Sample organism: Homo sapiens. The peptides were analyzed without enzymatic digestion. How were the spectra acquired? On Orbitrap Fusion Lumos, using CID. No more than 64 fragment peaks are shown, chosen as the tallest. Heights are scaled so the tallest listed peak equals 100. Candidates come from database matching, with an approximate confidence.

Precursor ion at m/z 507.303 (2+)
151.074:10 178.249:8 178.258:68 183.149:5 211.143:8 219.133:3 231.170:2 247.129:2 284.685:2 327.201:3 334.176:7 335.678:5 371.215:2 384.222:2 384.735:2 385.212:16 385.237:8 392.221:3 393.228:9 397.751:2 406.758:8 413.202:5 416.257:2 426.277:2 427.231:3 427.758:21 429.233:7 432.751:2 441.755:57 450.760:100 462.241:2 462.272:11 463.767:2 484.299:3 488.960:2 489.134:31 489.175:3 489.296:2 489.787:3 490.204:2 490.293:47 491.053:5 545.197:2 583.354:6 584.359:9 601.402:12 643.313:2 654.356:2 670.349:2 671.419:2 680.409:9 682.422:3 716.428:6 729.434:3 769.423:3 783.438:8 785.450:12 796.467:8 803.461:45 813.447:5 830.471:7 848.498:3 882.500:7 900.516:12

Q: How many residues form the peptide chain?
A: The peptide has 9 residues.

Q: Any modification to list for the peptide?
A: None to report.

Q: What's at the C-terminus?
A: Residue: leucine or isoleucine (L/I).

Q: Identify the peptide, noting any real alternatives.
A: LPSDTRLVL
Probability correct: 0.99

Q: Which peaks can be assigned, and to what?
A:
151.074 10 ?
178.249 8 ?
178.258 68 ?
183.149 5 a2
211.143 8 b2
219.133 3 ?
231.170 2 y2
247.129 2 ?
284.685 2 ?
327.201 3 ?
334.176 7 ?
335.678 5 b6++
371.215 2 ?
384.222 2 ?
384.735 2 ?
385.212 16 ?
385.237 8 ?
392.221 3 b7++
393.228 9 y7-H2O++
397.751 2 ?
406.758 8 ?
413.202 5 b4
416.257 2 ?
426.277 2 ?
427.231 3 ?
427.758 21 ?
429.233 7 ?
432.751 2 b8-H2O++
441.755 57 b8++
450.760 100 y8++
462.241 2 ?
462.272 11 ?
463.767 2 ?
484.299 3 ?
488.960 2 ?
489.134 31 ?
489.175 3 ?
489.296 2 ?
489.787 3 ?
490.204 2 ?
490.293 47 ?
491.053 5 ?
545.197 2 ?
583.354 6 ?
584.359 9 ?
601.402 12 y5
643.313 2 ?
654.356 2 ?
670.349 2 b6
671.419 2 ?
680.409 9 ?
682.422 3 ?
716.428 6 y6
729.434 3 ?
769.423 3 ?
783.438 8 b7
785.450 12 y7-H2O
796.467 8 ?
803.461 45 y7
813.447 5 ?
830.471 7 ?
848.498 3 ?
882.500 7 b8
900.516 12 y8

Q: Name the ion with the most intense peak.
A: It is y8++ at m/z 450.760: the last 8 residues (PSDTRLVL), charge 2+.

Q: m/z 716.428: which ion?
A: m/z 716.428 is assigned as y6, that is, the last 6 residues (DTRLVL), charge 1+.

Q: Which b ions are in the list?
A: b2, b4, b6, b7 and b8.

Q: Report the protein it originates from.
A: Plasma protease C1 inhibitor (SERPING1, P05155), residues 281 to 289.